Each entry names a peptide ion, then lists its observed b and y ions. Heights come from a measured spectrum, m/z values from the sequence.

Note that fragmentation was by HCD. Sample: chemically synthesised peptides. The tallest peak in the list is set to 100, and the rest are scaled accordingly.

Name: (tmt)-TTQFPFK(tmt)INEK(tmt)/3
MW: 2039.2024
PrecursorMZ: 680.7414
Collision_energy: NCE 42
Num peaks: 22
331.218 48 b1
376.276 82 y1
432.266 40 b2
505.318 26 y2
545.355 8 y5(2+)
560.324 100 b3
618.889 5 y6(2+)
619.361 53 y3
654.889 20 b7(2+)
667.416 36 y7(2+)
707.393 47 b4
711.431 5 b8(2+)
732.445 36 y4
740.950 7 y8(2+)
768.453 6 b9(2+)
804.445 5 b5
804.979 3 y9(2+)
855.503 7 y10(2+)
951.514 9 b6
1089.703 4 y5
1236.772 5 y6
1333.824 12 y7

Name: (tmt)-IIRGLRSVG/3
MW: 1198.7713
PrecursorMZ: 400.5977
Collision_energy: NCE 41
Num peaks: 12
175.108 4 y2
306.723 24 b3(2+)
335.234 15 b4(2+)
343.254 100 b1
391.776 21 b5(2+)
418.241 8 y4
429.269 13 y8(2+)
456.338 34 b2
469.827 7 b6(2+)
531.325 16 y5
588.346 65 y6
782.545 13 b5

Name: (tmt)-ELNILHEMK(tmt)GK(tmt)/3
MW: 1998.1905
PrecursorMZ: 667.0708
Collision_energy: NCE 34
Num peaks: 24
359.213 49 b1
376.276 27 y1
395.781 6 y3(2+)
433.297 38 y2
461.301 22 y4(2+)
472.297 31 b2
525.823 17 y5(2+)
539.808 6 b7(2+)
586.340 100 b3
594.352 26 y6(2+)
650.894 14 y7(2+)
699.424 58 b4
707.436 8 y8(2+)
764.458 19 y9(2+)
783.958 5 b9(2+)
790.555 13 y3
812.508 49 b5
821.000 10 y10(2+)
949.567 18 b6
1050.638 16 y5
1078.609 15 b7
1187.697 24 y6
1209.650 5 b8
1300.781 8 y7

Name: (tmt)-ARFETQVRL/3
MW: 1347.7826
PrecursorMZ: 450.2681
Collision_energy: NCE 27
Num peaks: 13
132.102 16 y1
229.158 38 b2(2+)
288.203 10 y2
302.692 10 b3(2+)
367.213 78 b4(2+)
387.271 36 y3
417.737 23 b5(2+)
481.766 100 b6(2+)
515.330 40 y4
531.301 63 b7(2+)
616.378 79 y5
745.420 10 y6
892.489 16 y7

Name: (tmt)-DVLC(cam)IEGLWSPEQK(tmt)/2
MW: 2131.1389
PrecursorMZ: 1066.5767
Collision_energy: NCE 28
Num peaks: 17
345.197 46 b1
376.276 46 y1
444.266 54 b2
504.334 38 y2
557.350 54 b3
717.380 46 b4
730.430 100 y4
817.462 69 y5
830.464 38 b5
959.507 46 b6
1003.541 46 y6
1016.528 15 b7
1129.612 38 b8
1173.646 23 y8
1302.689 15 y9
1315.692 15 b9
1402.724 8 b10

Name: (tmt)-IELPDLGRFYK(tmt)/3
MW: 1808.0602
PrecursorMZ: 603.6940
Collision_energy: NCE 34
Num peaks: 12
343.254 5 b1
376.276 5 y1
472.297 7 b2
506.811 100 y6(2+)
539.339 4 y2
562.337 3 b8(2+)
585.381 6 b3
612.851 2 y8(2+)
669.393 2 y9(2+)
686.407 3 y3
733.914 2 y10(2+)
797.461 14 b5

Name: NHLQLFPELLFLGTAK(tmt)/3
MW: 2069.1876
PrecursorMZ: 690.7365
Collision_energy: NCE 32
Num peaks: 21
252.109 4 b2
359.737 1 y5(2+)
365.193 4 b3
376.276 37 y1
425.732 1 b7(2+)
447.313 27 y2
490.253 16 b8(2+)
493.252 4 b4
546.795 29 b9(2+)
548.361 24 y3
603.338 14 b10(2+)
605.382 100 y4
676.872 3 b11(2+)
718.466 28 y5
753.404 39 b6
865.534 11 y6
978.619 2 y7
979.500 39 b8
1092.584 44 b9
1205.668 23 b10
1352.736 6 b11

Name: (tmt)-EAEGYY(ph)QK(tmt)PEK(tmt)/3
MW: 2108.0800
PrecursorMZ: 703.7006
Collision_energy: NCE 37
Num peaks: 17
359.213 40 b1
376.276 51 y1
430.250 18 b2
480.318 18 y4(2+)
505.318 9 y2
544.347 13 y5(2+)
559.292 33 b3
602.371 100 y3
616.314 11 b4
665.862 9 y6(2+)
747.394 8 y7(2+)
754.365 40 b8(2+)
775.905 35 y8(2+)
779.377 12 b5
867.413 13 b10(2+)
875.945 23 y10(2+)
1022.407 7 b6

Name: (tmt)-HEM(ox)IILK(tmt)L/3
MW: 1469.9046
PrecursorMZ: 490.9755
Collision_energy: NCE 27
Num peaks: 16
132.102 3 y1
248.639 6 b2(2+)
301.726 2 y3(2+)
322.157 78 b3(2+)
367.229 6 b1
378.699 100 b4(2+)
435.241 31 b5(2+)
489.360 56 y2
491.783 5 b6(2+)
496.272 7 b2
602.444 92 y3
643.307 17 b3
715.528 24 y4
756.391 19 b4
828.612 5 y5
869.475 6 b5

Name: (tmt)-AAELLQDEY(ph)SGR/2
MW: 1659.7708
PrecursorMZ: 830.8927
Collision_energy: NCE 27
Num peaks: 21
175.119 20 y1
232.140 9 y2
301.207 54 b1
319.172 9 y3
372.244 29 b2
501.287 58 b3
562.202 25 y4
614.371 52 b4
691.245 100 y5
727.455 60 b5
806.272 31 y6
855.514 35 b6
934.330 7 y7
970.541 82 b7
1047.414 32 y8
1099.583 21 b8
1160.498 30 y9
1289.541 8 y10
1342.613 6 b9
1360.578 23 y11
1486.666 9 b11

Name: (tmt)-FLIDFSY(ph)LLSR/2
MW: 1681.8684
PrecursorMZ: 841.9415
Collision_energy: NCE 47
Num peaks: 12
175.119 66 y1
262.151 32 y2
375.235 12 y3
377.239 100 b1
488.319 10 y4
490.323 52 b2
603.407 21 b3
718.434 68 b4
731.349 3 y5
865.502 12 b5
952.534 12 b6
965.449 13 y7